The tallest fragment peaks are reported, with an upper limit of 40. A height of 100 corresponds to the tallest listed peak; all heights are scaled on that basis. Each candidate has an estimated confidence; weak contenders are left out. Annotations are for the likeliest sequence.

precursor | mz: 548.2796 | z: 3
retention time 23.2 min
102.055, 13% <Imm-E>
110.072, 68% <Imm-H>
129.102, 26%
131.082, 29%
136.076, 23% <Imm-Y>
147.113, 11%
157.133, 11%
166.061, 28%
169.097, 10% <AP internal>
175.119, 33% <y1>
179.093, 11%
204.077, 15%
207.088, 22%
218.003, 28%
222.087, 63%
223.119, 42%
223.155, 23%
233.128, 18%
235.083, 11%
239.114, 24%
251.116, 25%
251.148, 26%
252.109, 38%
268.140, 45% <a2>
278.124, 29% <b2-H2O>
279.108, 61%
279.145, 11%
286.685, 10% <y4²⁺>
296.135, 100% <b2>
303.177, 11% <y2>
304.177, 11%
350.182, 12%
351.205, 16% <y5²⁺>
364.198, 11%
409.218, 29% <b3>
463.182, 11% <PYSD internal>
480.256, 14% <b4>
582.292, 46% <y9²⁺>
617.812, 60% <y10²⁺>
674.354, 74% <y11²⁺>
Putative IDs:
- TH(+57.02)LAPYSDELRQR (low, 45%)
- (+57.02)-THLAPYSDELRQR (very low, 30%)
These differ only in where the modification sits.
Measured neutral mass: 1641.817 Da

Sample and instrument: Organism: Homo sapiens. Cleavage enzyme: trypsin. The instrument was Q Exactive.